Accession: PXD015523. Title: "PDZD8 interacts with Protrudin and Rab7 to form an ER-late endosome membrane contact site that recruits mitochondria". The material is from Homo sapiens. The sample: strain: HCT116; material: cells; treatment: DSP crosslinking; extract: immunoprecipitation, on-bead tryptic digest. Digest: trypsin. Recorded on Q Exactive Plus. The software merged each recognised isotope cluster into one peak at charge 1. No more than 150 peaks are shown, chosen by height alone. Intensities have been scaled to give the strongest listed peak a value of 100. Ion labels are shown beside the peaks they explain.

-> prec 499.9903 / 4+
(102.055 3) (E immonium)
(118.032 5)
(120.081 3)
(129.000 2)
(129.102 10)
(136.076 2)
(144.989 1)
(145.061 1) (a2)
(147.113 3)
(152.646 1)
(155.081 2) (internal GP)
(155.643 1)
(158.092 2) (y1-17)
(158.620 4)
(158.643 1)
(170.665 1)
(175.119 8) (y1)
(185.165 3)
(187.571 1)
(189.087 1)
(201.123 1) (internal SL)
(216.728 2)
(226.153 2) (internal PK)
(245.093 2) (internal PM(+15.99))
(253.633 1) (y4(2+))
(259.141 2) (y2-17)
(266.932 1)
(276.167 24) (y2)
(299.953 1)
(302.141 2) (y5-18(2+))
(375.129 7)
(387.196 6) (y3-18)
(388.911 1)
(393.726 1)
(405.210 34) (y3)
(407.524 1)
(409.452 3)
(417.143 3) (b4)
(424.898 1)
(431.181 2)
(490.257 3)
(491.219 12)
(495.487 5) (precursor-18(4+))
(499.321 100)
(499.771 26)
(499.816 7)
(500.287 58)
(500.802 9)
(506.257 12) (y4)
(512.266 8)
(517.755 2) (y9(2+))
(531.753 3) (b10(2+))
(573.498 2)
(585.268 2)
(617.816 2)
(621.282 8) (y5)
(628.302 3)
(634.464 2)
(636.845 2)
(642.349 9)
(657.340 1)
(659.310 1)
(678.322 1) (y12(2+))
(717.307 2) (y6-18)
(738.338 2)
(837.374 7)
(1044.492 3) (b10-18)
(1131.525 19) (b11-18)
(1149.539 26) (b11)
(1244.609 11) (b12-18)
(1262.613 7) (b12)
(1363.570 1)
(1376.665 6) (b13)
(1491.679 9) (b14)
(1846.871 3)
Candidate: DGPM(+15.99)PKPHSVSLNDTETR
Match confidence: high
Other contenders: DGP(+15.99)MPKPHSVSLNDTETR - very low
Modifications: oxidation on M4
Chemical formula: C82H133N25O31S
Mass error: +0.0 ppm
Intensity explained: 40%
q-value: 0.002
Protein: Vesicle-associated membrane protein-associated protein A (VAPA, Q9P0L0)
Location: 156-173
Organism: Homo sapiens
Precursor neutral mass: 1995.932 Da
Order not shown by the fragments: D1-M4, P5-K6, P7-S9